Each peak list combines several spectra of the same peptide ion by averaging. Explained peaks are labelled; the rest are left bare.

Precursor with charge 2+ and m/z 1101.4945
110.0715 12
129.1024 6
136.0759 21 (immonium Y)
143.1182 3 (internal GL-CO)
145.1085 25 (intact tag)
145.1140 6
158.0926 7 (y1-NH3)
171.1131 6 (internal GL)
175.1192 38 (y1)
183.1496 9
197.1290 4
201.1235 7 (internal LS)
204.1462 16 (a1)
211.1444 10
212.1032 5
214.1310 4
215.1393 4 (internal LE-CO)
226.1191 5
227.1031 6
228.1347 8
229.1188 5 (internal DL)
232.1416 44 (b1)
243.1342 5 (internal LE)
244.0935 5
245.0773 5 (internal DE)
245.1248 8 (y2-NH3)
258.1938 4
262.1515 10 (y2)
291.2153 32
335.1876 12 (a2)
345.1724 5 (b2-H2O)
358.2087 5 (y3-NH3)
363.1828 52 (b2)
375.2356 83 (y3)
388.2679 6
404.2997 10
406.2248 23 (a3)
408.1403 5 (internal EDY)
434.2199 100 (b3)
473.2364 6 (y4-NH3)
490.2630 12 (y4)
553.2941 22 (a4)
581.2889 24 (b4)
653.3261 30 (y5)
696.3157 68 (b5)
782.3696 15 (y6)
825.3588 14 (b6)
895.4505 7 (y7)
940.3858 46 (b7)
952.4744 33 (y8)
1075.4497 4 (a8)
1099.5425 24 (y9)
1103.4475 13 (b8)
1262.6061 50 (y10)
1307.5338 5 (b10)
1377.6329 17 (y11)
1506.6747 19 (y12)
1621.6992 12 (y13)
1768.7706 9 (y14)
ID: [iTRAQ4plex]-SMAFDEDYFGLEYDLSR 99%
Elemental formula: C96[13C]3H140N21[15N]O33S
Calculated mass: 2200.9745 Da
Share of listed intensity explained: 87%
Bonds covered: 16 of 16
Protein: Aminopeptidase N (M1AAP, O96935)
Location: 432-448
Organism: Plasmodium falciparum
Order not shown by the fragments: none

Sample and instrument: Origin (species): Plasmodium falciparum. Spectra were acquired by HCD fragmentation.